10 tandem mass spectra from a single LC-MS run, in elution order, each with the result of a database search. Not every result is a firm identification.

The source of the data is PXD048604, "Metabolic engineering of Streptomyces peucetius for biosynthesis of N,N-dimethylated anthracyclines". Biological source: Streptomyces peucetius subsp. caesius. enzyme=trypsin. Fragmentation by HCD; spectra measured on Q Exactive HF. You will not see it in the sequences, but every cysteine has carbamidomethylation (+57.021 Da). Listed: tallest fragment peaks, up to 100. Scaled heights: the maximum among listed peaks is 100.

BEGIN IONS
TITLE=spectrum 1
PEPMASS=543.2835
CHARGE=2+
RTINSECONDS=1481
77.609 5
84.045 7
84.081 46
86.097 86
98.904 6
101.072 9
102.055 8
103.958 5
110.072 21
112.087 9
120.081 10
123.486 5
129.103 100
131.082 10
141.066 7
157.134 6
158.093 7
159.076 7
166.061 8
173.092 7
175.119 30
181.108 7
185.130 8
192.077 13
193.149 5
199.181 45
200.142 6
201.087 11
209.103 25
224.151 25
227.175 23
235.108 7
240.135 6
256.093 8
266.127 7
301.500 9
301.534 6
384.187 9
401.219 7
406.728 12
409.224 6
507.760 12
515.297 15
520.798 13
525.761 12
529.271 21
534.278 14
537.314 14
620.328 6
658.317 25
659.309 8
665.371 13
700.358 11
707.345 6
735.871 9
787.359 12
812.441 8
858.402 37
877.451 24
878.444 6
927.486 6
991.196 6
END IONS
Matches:
- AHGLSTACLR | 0.75
- ILAEEGAPER via the M+1 peak | 0.10
Observed mass: 1084.552 Da
Fragment ions under the best match: Imm-L/I at 86.097, Imm-H at 110.072, Imm-R-NH3 at 112.087, y(1)-NH3 at 158.093, y(1) at 175.119, a(2) at 181.108, b(2) at 209.103, b(3) at 266.127, y(9)(2+) at 507.760, prec-H2O(2+) at 534.278, y(5) at 620.328, y(6) at 707.345, y(8) at 877.451

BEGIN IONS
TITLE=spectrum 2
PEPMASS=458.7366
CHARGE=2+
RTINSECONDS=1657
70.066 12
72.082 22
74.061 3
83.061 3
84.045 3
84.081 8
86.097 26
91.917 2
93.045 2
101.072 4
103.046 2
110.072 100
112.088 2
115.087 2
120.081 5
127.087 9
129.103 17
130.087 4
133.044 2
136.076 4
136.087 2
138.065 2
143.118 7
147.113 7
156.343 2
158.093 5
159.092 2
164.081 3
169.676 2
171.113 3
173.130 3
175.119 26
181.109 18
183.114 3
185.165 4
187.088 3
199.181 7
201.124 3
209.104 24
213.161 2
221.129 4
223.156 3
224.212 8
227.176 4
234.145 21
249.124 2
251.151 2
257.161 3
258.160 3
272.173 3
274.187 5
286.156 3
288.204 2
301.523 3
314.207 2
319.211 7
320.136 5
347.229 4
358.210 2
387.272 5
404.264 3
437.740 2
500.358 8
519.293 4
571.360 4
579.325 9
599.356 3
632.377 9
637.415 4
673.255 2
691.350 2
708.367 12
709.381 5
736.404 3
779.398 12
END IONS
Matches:
- HAEGFSLR | 0.80
Observed mass: 915.459 Da
Fragment ions: Imm-E-H2O at 84.045, Imm-L/I at 86.097, Imm-H at 110.072, Imm-R-NH3 at 112.088, Imm-F at 120.081, y(1)-NH3 at 158.093, internal-SL-CO at 173.130, y(1) at 175.119, a(2) at 181.109, internal-SL-H2O at 183.114, internal-SL at 201.124, b(2) at 209.104, y(2) at 288.204, b(3)-H2O at 320.136, y(3)-NH3 at 358.210, y(5) at 579.325, y(6) at 708.367, y(7) at 779.398
Likely interfering peptide: REVTLHHILVR [z=3] - y(2) at 274.187, y(3) at 387.272, y(4) at 500.358, b(5) at 599.356, y(5) at 637.415

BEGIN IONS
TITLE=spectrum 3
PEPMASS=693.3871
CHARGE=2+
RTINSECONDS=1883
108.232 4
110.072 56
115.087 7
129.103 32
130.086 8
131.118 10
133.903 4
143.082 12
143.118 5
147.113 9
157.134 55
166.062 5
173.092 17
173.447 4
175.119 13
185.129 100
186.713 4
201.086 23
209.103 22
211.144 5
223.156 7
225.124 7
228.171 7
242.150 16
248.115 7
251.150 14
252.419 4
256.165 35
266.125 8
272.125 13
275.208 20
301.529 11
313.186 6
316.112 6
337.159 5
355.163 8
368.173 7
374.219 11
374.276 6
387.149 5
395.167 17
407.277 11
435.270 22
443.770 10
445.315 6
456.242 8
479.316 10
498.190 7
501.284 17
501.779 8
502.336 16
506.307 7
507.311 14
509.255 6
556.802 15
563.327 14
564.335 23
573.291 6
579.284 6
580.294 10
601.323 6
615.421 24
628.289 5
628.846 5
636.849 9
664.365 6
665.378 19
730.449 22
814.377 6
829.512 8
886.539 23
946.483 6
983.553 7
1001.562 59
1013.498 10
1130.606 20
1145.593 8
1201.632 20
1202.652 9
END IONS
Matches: no reliable match
Observed mass: 1384.760 Da

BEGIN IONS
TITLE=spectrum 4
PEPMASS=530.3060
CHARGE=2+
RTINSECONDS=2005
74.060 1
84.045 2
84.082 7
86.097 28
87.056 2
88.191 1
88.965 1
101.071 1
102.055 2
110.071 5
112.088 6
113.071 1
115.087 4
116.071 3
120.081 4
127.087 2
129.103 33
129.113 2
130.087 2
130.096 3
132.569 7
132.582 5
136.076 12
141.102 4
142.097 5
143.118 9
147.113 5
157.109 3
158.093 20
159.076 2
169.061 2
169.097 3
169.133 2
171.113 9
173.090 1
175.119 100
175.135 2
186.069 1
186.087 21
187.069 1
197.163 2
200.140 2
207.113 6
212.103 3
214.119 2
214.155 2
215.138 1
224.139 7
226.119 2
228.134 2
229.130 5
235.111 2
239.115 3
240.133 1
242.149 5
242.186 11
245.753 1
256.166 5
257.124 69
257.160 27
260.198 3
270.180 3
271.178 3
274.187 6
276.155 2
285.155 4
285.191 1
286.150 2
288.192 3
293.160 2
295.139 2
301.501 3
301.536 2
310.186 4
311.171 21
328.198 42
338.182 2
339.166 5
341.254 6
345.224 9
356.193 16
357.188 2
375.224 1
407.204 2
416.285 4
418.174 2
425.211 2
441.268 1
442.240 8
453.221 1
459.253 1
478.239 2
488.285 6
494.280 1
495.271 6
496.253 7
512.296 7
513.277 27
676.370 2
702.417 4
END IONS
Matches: none found
Observed mass: 1058.597 Da

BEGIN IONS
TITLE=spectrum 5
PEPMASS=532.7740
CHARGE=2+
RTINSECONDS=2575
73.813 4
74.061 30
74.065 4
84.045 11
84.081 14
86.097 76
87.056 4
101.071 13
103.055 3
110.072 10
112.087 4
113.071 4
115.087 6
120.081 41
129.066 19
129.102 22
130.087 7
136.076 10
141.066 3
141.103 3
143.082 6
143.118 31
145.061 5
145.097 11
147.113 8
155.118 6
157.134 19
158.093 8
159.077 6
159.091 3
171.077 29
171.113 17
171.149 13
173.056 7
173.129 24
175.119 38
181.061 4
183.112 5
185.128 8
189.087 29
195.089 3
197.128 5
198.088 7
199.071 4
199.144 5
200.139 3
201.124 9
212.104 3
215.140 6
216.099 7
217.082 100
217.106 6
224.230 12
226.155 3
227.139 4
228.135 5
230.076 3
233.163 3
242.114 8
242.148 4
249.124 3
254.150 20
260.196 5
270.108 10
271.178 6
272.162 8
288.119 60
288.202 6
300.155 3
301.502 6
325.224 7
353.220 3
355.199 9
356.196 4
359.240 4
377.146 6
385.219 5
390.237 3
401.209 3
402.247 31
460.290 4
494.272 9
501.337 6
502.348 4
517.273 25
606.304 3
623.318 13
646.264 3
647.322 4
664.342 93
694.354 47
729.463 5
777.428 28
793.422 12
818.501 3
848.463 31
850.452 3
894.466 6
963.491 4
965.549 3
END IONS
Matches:
- TDAAFLAEAR | 0.35
Observed mass: 1063.533 Da
Fragment ions: a(1) at 74.061, Imm-E-H2O at 84.045, Imm-L/I at 86.097, Imm-R-NH3 at 112.087, Imm-F at 120.081, y(1)-NH3 at 158.093, y(1) at 175.119, a(2) at 189.087, b(2)-H2O at 199.071, b(2) at 217.082, b(3)-H2O at 270.108, b(3) at 288.119, y(7) at 777.428, y(8) at 848.463, y(9) at 963.491

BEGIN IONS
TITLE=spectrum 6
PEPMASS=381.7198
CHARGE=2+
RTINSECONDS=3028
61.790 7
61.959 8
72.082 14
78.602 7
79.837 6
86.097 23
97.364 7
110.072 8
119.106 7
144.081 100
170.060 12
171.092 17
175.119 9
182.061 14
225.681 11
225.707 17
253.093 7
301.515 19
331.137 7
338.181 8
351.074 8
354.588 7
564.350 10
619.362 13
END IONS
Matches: no reliable match
Observed mass: 761.425 Da

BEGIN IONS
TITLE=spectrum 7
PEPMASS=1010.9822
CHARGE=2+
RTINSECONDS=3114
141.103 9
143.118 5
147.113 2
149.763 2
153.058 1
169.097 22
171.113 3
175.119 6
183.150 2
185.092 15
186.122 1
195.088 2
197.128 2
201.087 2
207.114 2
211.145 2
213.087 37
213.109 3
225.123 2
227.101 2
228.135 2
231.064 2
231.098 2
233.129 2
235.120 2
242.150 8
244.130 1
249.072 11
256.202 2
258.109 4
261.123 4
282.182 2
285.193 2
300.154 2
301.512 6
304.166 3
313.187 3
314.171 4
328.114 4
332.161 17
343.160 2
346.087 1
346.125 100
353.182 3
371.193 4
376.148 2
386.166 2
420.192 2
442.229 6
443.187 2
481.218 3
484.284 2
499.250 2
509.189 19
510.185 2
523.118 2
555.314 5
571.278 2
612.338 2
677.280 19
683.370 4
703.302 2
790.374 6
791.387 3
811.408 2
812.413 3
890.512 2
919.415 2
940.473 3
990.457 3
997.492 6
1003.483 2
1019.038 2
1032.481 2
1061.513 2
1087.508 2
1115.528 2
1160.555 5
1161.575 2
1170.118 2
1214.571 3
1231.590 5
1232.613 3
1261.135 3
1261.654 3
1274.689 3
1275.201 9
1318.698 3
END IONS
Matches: unidentified
Observed mass: 2019.950 Da

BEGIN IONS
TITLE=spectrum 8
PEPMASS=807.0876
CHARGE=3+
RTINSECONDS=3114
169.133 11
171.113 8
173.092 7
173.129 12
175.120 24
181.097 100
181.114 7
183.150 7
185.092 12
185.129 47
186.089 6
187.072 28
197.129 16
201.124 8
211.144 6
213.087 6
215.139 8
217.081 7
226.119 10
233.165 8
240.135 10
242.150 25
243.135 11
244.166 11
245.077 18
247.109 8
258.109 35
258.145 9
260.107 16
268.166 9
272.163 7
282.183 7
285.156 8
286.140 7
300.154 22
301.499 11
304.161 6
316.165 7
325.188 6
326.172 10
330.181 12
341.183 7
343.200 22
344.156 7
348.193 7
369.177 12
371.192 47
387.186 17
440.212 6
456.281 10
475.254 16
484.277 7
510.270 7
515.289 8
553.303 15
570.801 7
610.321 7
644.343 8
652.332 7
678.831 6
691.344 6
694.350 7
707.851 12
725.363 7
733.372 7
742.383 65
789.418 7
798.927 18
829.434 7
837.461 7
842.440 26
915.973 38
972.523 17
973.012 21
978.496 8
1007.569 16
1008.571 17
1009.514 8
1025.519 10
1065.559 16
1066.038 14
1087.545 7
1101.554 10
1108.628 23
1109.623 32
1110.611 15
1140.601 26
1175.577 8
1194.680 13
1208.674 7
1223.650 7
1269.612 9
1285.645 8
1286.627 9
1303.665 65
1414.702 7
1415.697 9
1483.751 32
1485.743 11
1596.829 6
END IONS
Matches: no reliable match
Observed mass: 2418.241 Da

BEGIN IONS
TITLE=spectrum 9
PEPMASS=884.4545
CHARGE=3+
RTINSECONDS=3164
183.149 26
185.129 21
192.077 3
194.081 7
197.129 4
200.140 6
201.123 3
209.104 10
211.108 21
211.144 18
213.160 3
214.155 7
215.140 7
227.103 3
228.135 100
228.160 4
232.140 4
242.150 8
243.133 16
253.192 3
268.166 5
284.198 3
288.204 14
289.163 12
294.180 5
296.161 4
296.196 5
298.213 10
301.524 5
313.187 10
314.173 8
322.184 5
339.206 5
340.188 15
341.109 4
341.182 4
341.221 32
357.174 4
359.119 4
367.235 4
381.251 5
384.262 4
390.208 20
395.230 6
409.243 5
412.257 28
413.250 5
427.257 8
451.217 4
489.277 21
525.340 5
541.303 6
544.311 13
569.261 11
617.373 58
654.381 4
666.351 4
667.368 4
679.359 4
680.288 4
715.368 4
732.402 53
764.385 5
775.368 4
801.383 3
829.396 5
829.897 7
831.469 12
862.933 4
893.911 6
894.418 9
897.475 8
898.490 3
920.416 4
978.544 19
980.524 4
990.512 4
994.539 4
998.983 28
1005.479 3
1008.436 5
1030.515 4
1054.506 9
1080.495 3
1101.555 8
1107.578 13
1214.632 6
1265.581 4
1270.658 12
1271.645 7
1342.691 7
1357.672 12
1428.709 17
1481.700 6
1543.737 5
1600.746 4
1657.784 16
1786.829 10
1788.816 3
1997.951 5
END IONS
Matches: no peptide assigned
Observed mass: 2650.342 Da

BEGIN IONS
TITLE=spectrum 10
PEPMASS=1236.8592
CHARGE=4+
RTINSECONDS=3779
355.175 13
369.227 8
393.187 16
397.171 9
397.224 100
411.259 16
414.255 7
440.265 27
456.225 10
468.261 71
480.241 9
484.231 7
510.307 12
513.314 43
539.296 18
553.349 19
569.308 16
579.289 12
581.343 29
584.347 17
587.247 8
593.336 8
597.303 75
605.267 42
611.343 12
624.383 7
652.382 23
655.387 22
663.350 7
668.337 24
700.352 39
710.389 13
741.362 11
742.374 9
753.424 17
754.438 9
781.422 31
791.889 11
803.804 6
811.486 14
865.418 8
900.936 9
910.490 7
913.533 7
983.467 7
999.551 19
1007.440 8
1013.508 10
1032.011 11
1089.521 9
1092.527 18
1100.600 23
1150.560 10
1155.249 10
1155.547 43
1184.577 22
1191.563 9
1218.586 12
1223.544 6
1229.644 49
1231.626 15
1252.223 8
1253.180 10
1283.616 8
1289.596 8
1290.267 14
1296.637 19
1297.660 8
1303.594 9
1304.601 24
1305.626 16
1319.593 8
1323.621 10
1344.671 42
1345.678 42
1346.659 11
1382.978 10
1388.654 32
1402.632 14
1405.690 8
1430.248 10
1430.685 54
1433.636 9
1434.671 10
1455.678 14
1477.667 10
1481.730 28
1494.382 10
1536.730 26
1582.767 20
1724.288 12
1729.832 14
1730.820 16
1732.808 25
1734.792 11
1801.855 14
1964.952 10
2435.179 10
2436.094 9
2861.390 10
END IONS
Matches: no confident match
Observed mass: 4943.408 Da